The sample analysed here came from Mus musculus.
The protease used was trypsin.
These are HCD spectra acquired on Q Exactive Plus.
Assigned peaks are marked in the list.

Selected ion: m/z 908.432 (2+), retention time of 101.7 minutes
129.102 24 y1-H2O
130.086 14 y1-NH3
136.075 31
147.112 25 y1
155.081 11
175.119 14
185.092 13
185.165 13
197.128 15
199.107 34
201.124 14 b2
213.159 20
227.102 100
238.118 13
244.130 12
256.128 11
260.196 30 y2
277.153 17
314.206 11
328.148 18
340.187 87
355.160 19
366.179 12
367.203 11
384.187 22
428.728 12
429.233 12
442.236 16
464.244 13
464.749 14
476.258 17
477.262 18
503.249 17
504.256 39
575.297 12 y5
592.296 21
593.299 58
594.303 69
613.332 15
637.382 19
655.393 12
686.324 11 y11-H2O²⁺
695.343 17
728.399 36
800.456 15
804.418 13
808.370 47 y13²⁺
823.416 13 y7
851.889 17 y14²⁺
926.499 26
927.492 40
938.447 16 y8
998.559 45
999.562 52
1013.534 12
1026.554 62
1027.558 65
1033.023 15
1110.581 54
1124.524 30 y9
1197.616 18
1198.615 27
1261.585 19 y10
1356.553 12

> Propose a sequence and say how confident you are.
1. ISPEQHWDFTAEDLK (prob. 99%)

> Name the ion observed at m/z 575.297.
The ion at m/z 575.297 is y5, corresponding to the last 5 residues (AEDLK), charge 1+.

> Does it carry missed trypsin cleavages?
It has none.

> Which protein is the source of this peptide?
Dual specificity mitogen-activated protein kinase kinase 4 (Map2k4, P47809), residues 87 to 101.